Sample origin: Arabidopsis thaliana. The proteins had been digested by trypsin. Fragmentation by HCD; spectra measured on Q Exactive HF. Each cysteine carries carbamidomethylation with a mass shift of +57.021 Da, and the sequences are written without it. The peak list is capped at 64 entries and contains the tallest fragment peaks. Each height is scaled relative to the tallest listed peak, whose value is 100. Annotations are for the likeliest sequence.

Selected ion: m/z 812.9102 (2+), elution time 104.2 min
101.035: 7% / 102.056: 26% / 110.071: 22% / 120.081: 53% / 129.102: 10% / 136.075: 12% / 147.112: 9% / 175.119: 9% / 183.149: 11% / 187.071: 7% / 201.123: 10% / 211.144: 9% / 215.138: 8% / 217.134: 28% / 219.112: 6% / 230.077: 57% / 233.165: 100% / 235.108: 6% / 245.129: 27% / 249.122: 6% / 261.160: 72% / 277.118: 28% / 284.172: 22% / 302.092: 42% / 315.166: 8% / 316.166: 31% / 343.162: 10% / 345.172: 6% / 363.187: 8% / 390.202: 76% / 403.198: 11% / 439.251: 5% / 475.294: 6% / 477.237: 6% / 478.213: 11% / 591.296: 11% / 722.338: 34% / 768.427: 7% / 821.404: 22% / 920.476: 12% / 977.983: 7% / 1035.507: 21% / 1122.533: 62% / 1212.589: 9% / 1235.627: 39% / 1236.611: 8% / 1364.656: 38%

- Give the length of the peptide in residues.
  The peptide is 14 residues long.

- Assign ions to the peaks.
  147.112	y1
363.187	y3
478.213	y4
591.296	y5
722.338	y6
821.404	y7
920.476	y8
1035.507	y9
1122.533	y10
1235.627	y11
1364.656	y12
261.160	b2
390.202	b3
129.102	y1-H2O
233.165	a2
201.123	int IS
249.122	int FE-CO
277.118	int FE
477.237	int FEIS
102.056	immonium E
120.081	immonium F

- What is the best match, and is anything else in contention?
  {"IFEISDVVMLDESK": "firm, 99%"}